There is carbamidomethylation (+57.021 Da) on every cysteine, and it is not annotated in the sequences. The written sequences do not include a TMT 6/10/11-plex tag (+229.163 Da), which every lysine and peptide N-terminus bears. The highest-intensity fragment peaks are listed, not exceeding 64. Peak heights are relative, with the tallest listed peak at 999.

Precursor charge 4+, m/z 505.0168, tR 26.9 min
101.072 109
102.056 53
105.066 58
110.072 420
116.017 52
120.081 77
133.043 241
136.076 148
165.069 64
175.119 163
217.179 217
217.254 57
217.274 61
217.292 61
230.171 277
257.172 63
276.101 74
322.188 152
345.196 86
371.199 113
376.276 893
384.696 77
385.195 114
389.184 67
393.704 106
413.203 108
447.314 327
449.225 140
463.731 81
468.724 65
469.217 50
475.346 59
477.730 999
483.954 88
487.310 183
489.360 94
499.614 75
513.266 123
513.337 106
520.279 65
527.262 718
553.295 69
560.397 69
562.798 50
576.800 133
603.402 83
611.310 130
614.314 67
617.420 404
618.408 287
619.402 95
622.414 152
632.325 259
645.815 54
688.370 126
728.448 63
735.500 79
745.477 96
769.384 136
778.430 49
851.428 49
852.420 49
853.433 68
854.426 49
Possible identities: {"DAHSQGEVVSCLEK": "99%"}
PTMs: only the fixed ones
Chemical formula: C79[13C]8H143N21[15N]2O29S
Error: +1.4 ppm
Explained intensity: 51%
Bonds covered: 10 of 13
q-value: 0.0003
From protein: Golgi apparatus protein 1 (Glg1, Q62638)
Position in protein: 251-264
Residues the ladder does not order: A2-H3, S4-Q5, L12-E13
Explained peaks:
* 101.072 = immonium Q
* 102.056 = immonium E
* 110.072 = immonium H
* 133.043 = immonium C(cam)
* 230.171 = intact tag
* 345.196 = b1
* 376.276 = y1
* 384.696 = b5++
* 413.203 = b6++
* 468.724 = b7-H2O++
* 469.217 = b7-NH3++
* 477.730 = b7++
* 487.310 = y2-H2O
* 527.262 = b8++
* 553.295 = b3
* 576.800 = b9++
* 611.310 = b10-H2O++
* 618.408 = y3
* 778.430 = y4

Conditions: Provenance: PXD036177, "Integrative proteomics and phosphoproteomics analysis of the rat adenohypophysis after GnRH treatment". Taxon: Rattus norvegicus. Experimental condition: material: adenohypophysis; multiplexed conditions: negative control and GnRH (gonadorelin) treated. Digestion of the proteins employed trypsin. Instrument and fragmentation method: Q Exactive HF, HCD.